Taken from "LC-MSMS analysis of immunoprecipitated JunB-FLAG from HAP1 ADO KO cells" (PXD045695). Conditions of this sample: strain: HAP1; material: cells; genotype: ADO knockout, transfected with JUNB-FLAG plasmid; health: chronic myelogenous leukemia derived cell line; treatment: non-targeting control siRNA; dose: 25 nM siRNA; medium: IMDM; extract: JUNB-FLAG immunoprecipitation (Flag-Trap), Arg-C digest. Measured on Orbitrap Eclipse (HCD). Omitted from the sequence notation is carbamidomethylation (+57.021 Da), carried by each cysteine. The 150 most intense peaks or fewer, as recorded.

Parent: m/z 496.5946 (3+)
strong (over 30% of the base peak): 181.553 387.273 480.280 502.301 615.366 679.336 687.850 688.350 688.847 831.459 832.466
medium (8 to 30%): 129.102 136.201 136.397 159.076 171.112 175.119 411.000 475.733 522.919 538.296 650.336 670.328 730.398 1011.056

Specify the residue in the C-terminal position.
Arginine, R.

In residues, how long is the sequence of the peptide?
Length: 13 residues.

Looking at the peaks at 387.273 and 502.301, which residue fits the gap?
A difference of 115.028 is observed; it matches aspartate (D), residue mass 115.027.

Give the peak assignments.
ion	m/z
b(2)	171.11
y(1)	175.12
y(3)	387.27
y(8)++	480.28
y(4)	502.30
y(11)-H2O++	650.34
y(12)-NH3++	679.34
y(12)++	687.85
y(12)++ iso1	688.35
y(12)++ iso2	688.85
y(6)	730.40
y(7)	831.46
y(7) iso1	832.47

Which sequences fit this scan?
LGENDKTDLDVIR
ID confidence: near certain

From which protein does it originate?
Protein FRA10AC1 (FRA10AC1, Q70Z53), residues 98 to 110.